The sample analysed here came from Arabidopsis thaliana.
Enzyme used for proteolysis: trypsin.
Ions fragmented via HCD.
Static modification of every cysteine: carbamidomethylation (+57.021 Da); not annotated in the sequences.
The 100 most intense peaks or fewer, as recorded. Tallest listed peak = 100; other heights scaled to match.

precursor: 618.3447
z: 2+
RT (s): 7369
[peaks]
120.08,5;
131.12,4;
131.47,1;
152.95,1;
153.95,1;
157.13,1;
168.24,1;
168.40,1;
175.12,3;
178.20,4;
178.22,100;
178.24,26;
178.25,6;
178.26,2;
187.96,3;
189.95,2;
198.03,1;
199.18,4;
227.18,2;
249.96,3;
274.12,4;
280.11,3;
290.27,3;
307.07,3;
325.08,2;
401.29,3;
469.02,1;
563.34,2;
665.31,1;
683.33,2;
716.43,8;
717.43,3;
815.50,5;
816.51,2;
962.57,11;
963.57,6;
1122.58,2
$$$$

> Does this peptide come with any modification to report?
No, none.

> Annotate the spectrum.
immonium F (120.08), y1 (175.12), b2 (274.12), y3 (401.29), y6 (716.43), y6 M+1 (717.43), y7 (815.50), y7 M+1 (816.51), y8 (962.57), y8 M+1 (963.57), y9 (1122.58)

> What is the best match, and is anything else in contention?
- LCFVSLDLLR - 99%